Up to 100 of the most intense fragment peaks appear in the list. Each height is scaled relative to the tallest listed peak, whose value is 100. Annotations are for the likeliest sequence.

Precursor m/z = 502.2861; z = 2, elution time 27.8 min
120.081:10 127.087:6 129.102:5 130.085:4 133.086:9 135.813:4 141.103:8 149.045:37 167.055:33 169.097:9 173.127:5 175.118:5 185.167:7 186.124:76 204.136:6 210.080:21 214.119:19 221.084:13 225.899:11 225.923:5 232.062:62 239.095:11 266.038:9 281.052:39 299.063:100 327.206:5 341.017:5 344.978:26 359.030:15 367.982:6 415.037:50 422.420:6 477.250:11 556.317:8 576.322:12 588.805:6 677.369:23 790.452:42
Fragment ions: y1-H2O = 129.102, y1-NH3 = 130.085, a2 = 186.124, y2 = 204.136, b2 = 214.119, b3 = 327.206, y4 = 477.250, y5 = 576.322, y6 = 677.369, y7 = 790.452
Suggested sequence: NVLTVC[Carbamidomethyl]LGK
Probability correct: 0.99
Molecular formula: C43H78N12O13S
Explained intensity: 28%
Bond coverage: 5 of 8
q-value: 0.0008
Precursor neutral mass: 1002.558 Da
Residues the ladder does not order: N1-V2, C6-L7, G8-K9

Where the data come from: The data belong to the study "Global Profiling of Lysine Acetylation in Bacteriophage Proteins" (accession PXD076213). Proteolysis was carried out with trypsin. The spectra come from Q Exactive HF, and fragmentation was by HCD.